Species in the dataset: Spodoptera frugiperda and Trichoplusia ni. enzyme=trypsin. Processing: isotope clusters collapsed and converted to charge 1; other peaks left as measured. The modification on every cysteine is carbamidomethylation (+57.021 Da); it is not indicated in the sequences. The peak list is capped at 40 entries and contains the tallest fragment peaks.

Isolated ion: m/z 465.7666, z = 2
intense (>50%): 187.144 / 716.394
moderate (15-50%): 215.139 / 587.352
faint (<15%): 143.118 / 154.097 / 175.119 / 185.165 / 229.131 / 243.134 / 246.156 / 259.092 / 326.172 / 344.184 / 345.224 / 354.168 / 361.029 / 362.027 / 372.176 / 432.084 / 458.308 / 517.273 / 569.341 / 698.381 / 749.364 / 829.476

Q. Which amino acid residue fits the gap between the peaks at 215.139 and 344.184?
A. The residue mass of glutamate (E) is 129.043, which matches the gap of 129.045.

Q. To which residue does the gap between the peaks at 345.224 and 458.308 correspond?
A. The spacing of 113.084 matches leucine or isoleucine (L/I), whose residue mass is 113.084.

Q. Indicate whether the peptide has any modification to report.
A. The answer is no.

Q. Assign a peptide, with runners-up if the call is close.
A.
1. TLEELVAR, probability 0.99

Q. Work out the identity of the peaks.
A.
716.394 y(6)
187.144 a(2)
587.352 y(5)
215.139 b(2)
458.308 y(4)
698.381 y(6)-H2O
345.224 y(3)
175.119 y(1)
246.156 y(2)
829.476 y(7)
372.176 internal-LEE
259.092 internal-EE
229.131 y(2)-NH3
243.134 internal-LE
354.168 internal-LEE-H2O
569.341 y(5)-H2O
344.184 b(3)
326.172 b(3)-H2O